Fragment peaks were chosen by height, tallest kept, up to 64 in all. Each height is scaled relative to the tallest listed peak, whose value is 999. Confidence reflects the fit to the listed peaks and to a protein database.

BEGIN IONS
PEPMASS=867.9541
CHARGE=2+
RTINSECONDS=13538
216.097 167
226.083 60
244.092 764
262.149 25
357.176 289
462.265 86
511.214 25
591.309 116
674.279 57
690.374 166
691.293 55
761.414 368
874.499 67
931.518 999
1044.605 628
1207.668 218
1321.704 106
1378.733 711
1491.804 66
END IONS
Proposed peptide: NEIGNYLGLAVETVSR
Confidence in the match: 0.99
Mods: none | Calculated mass: 1733.8948 Da | Precursor error: -0.7 ppm | Cleavages seen: 12 of 15 | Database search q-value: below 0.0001 | Protein match: DNA-binding transcriptional dual regulator (fnrA, Q88F34) | Protein positions: 193-208
Assignments: 931.518 y9, 244.092 b2, 1378.733 y13, 1044.605 y10, 761.414 y7, 357.176 b3, 1207.668 y11, 216.097 a2, 690.374 y6, 591.309 y5, 1321.704 y12, 462.265 y4, 874.499 y8, 1491.804 y14, 226.083 b2-H2O, 674.279 b6-NH3, 511.214 b5-NH3, 262.149 y2

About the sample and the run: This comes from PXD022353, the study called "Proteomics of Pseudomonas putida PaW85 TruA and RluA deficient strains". The sample was taken from Pseudomonas putida KT2440. Experimental condition: strain: PaW85 (KT2440 isogenic); material: whole cells; genotype: rluA deletion; medium: M9 glucose + casamino acids; time: mid-log phase. Proteolysis was carried out with trypsin. Run on LTQ Orbitrap XL.